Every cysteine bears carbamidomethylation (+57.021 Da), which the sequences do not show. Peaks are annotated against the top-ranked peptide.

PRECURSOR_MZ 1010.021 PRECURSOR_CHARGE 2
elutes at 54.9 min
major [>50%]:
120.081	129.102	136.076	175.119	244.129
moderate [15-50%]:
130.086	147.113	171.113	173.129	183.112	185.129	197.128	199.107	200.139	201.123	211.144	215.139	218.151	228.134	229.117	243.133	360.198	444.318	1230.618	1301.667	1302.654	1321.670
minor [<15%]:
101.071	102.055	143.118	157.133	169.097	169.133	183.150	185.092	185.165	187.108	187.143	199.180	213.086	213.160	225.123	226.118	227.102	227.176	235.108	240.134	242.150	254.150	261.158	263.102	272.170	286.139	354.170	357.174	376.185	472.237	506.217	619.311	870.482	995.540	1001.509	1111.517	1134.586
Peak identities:
120.081	imm(F)
129.102	y1-H2O
244.129	b3
147.113	y1
201.123	y2-NH3
1301.667	y12
130.086	y1-NH3
218.151	y2
444.318	y4
200.139	y2-H2O
1230.618	y11
226.118	b3-H2O
472.237	b5
102.055	imm(E)
286.139	int VAD
101.071	imm(Q)
619.311	b6
376.185	int IDF
1001.509	prec-NH3²⁺
Top hit: SGVIDFVADDDEQAILIAK, 90%
Calculated monoisotopic mass: 2018.0208 Da; Matched intensity: 42%; Neutral mass: 2018.027 Da

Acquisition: Digestion protease: trypsin. The measurements were made on Q Exactive HF.